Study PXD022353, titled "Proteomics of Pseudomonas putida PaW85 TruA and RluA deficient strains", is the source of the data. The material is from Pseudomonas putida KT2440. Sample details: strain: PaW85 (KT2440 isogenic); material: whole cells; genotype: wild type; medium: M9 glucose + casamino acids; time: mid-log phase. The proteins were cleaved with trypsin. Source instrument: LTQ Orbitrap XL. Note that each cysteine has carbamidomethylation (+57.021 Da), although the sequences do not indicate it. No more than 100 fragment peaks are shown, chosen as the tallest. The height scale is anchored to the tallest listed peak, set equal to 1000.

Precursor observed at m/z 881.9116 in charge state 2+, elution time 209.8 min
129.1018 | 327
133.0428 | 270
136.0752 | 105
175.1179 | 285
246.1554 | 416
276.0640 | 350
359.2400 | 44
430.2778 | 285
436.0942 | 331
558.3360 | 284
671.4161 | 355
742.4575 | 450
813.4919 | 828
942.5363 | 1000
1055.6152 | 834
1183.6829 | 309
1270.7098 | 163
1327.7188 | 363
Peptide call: CDCGSQLEAALQAIAR 0.99
Modifications: only the fixed ones; Formula: C70H119N23O26S2; Precursor mass error: -2.9 ppm; Intensity explained: 94%; Cleavages seen: 14 of 15; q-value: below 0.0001; Species: Pseudomonas putida; Order not fixed by the main ion series: C1-D2
Explained peaks:
133.04  a1
175.12  y1
246.16  y2
276.06  b2
359.24  y3
430.28  y4
436.09  b3
558.34  y5
671.42  y6
742.46  y7
813.49  y8
942.54  y9
1055.62  y10
1183.68  y11
1270.71  y12
1327.72  y13